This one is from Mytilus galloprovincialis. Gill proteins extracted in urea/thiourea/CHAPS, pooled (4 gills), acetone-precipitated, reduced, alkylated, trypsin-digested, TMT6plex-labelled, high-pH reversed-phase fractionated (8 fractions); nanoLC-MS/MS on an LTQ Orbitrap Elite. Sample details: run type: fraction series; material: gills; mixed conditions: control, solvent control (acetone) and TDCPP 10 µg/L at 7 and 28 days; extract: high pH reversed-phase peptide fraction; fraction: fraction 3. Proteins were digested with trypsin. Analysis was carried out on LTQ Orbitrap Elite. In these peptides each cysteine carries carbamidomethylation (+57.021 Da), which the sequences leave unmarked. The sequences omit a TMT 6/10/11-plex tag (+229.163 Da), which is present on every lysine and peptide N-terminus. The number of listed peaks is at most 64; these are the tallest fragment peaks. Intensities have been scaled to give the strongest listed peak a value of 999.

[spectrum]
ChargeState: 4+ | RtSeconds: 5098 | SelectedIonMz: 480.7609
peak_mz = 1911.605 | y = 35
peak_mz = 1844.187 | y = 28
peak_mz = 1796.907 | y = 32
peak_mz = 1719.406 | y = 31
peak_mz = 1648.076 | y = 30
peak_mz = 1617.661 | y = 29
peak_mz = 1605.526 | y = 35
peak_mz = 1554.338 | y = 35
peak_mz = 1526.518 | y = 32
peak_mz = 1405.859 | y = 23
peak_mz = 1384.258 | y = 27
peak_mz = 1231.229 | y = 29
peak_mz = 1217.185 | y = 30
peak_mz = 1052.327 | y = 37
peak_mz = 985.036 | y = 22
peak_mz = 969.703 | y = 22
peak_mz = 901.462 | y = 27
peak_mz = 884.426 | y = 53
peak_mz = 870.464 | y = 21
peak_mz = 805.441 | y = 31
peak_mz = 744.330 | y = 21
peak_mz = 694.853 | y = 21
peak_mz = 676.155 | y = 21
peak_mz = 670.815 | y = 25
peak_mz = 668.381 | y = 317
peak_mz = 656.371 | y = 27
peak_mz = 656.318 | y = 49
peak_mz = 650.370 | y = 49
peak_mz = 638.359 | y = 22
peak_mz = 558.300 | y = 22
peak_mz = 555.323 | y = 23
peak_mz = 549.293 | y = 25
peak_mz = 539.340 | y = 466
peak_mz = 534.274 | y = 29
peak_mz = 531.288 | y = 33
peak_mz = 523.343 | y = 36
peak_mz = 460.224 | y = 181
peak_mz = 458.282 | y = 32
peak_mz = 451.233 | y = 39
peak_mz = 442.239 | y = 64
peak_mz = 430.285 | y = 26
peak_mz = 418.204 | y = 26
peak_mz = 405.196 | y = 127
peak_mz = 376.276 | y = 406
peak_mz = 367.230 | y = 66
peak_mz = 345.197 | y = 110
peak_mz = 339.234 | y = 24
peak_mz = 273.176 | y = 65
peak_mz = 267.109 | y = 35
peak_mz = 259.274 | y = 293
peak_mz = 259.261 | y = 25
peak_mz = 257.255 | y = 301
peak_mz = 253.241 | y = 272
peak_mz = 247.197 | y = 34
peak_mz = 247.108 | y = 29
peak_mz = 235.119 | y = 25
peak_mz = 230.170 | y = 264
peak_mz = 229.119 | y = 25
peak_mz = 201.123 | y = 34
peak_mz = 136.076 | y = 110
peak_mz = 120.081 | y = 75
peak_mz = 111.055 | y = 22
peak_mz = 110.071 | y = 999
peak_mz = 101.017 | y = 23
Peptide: DDGRLDITHEYK (prob. 0.99)
Chemical formula: C78[13C]8H136N20[15N]2O27
Error: -0.5 ppm
Bonds covered: 7 of 11
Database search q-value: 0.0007
Measured neutral mass: 1919.014 Da
Residues whose order the peaks leave open: G3-D6, I7-T8
Identified fragments:
| m/z | ion |
|---|---|
| 110.071 | imm H |
| 136.076 | imm Y |
| 201.123 | int LD-CO |
| 229.119 | int LD |
| 230.170 | intact tag |
| 267.109 | int HE |
| 345.197 | b(1) |
| 376.276 | y(1) |
| 442.239 | int DGRL |
| 451.233 | b(6)^2 |
| 460.224 | b(2) |
| 539.340 | y(2) |
| 549.293 | b(8)-H2O^2 |
| 558.300 | b(8)^2 |
| 650.370 | y(3)-H2O |
| 656.318 | b(4)-NH3 |
| 668.381 | y(3) |
| 805.441 | y(4) |
| 884.426 | b(6)-NH3 |
| 901.462 | b(6) |